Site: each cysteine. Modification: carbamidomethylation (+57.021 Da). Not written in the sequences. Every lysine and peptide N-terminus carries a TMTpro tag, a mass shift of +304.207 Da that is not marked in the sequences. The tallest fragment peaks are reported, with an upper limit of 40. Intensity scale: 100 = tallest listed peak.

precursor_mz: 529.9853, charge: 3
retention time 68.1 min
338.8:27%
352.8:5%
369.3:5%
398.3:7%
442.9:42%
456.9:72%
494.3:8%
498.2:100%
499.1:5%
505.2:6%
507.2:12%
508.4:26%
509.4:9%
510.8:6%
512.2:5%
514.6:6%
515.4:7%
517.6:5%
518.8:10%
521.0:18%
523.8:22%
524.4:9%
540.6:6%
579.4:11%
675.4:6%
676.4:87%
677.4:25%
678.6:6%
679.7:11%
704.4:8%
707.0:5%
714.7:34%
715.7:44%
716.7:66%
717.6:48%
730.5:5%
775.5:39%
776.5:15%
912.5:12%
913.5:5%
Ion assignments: 508.4 (y(2)), 579.4 (y(3)), 676.4 (y(4)), 338.8 (y(4)++), 442.9 (y(6)++), 507.2 (y(7)++), 704.4 (b(4)), 775.5 (b(5)), 912.5 (b(6)), 456.9 (b(6)++), 509.4 (y(2) 13C), 677.4 (y(4) 13C), 776.5 (b(5) 13C), 913.5 (b(6) 13C)
Putative peptide: LSAQAHPAGK
Estimated confidence: very strong
Modified residues: only the fixed ones; Error: -3.1 ppm; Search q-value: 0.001; Source protein: Autophagy-related protein 2 homolog A (ATG2A, Q2TAZ0); Residues the ladder does not order: L1-A3, G9-K10

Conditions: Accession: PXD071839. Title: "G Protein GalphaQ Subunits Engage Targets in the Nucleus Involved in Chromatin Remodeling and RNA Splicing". The sample originates from Homo sapiens. Recorded for this sample: strain: HEK293A; material: cells; extract: streptavidin pulldown of biotinylated proteins; multiplexed conditions: Galphaq(Q209L)-TurboID, Galphaq(wild type)-TurboID, TurboID-CaaX control. Protease for the digest: trypsin. The instrument was Orbitrap Fusion, and the fragmentation method was CID. Fragment tolerance: 0.5 m/z.